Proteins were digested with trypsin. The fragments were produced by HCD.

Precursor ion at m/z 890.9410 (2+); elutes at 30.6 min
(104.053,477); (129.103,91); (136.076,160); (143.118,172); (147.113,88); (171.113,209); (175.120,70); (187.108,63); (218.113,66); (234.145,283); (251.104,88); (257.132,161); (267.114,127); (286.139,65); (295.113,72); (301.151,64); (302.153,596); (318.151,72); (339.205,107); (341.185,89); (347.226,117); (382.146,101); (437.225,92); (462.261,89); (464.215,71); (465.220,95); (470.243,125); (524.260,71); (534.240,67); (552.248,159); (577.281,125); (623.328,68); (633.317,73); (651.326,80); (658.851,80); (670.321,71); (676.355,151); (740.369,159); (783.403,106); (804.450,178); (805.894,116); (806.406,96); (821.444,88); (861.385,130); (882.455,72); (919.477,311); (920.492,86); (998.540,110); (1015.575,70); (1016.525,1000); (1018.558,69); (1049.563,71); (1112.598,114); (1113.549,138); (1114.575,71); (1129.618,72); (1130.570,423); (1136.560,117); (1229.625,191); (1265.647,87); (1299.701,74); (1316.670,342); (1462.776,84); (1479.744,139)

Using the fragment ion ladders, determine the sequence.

A neutral mass of 1779.867 Da follows from the precursor at m/z 890.9410 with charge 2+.

y ladder (C-terminus first), start = water + proton (19.018):
y1 147.113: +128.095 = K
y2 234.145: +87.032 = S
y3 347.226: +113.081 = L/I
y4 462.261: +115.035 = D
y5 577.281: +115.020 = D
y6 676.355: +99.074 = V
y7 804.450: +128.095 = K
y8 919.477: +115.027 = maybe D
y9 1016.525: +97.048 = P
y10 1130.570: +114.045 = N
y11 1229.625: +99.055 = V
y12 1316.670: +87.045 = S
y13 1479.744: +163.074 = Y
From the last y ion to the whole peptide (MH+): 301.13 = a gap (residues unknown)

b ions in order from the N-terminus, measured from a proton (1.007):
b2 171.113: +170.106 = a gap that could be A + V, or G + L/I
b3 302.153: +131.040 = M
b4 465.220: +163.067 = Y
b5 552.248: +87.028 = S
b6 651.326: +99.078 = V

These steps get as far as {170.106}MYSVNP{115.027}KVDDLSK, leaving the gaps open. Mass does not tell L from I, so L stands for either.

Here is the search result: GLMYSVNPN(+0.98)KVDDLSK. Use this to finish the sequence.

Gap 170.106 -> GL (170.106)
Gap 115.027 -> N(+0.98) (115.027)
Whole peptide: calculated 1779.871 Da, measured 1779.867.

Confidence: secure, 99%
Peak identities:
  104.053 Imm-M
  129.103 y1-H2O
  136.076 Imm-Y
  143.118 a2
  147.113 y1
  171.113 b2
  187.108 SV internal
  234.145 y2
  251.104 YS internal
  267.114 MY-CO internal
  295.113 MY internal
  301.151 SVN internal
  302.153 b3
  341.185 PN(+0.98)K internal
  347.226 y3
  382.146 MYS internal
  437.225 a4
  462.261 y4
  464.215 YSVN internal
  465.220 b4
  534.240 b5-H2O
  552.248 b5
  577.281 y5
  633.317 b6-H2O
  651.326 b6
  658.851 y12 2+
  676.355 y6
  740.369 y13 2+
  804.450 y7
  805.894 y14 2+
  919.477 y8
  1016.525 y9
  1113.549 y10-NH3
  1130.570 y10
  1229.625 y11
  1316.670 y12
  1479.744 y13